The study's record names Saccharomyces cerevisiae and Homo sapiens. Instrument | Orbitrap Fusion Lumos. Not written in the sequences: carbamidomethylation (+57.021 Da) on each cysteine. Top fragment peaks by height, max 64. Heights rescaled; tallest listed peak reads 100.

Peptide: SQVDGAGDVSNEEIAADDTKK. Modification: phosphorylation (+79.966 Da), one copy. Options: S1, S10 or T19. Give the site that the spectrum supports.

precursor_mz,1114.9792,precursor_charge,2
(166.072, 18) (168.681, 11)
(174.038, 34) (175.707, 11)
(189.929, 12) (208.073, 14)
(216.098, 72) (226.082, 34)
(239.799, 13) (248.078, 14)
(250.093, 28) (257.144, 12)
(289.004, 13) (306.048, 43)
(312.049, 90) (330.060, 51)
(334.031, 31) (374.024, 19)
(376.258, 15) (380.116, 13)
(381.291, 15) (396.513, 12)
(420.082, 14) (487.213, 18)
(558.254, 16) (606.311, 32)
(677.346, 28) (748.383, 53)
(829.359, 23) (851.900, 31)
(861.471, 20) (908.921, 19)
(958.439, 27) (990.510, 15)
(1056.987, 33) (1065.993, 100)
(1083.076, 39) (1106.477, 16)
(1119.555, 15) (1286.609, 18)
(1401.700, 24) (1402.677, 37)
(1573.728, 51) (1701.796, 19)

Fits S10, not S1: b2 at 216.098, b5 at 487.213 and b9 at 829.359. The fragment evidence, y5 at 606.311, y6 at 677.346 and y7 at 748.383, agrees with S10 but not with T19. The position is S10, as in SQVDGAGDVS(ph)NEEIAADDTKK.

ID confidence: almost certain
Peak annotations:
y3 376.258
y5 606.311
y6 677.346
y7 748.383
y8 861.471
y9 990.510
y10 1119.555
b2 216.098
b5 487.213
b6 558.254
b9 829.359
y13-H3PO4 1401.700
y15-H3PO4 1573.728
y17-H3PO4 1701.796
y18-H3PO4++ 908.921
y19-H3PO4++ 958.439
prec-H3PO4++ 1065.993
prec-NH3++ 1106.477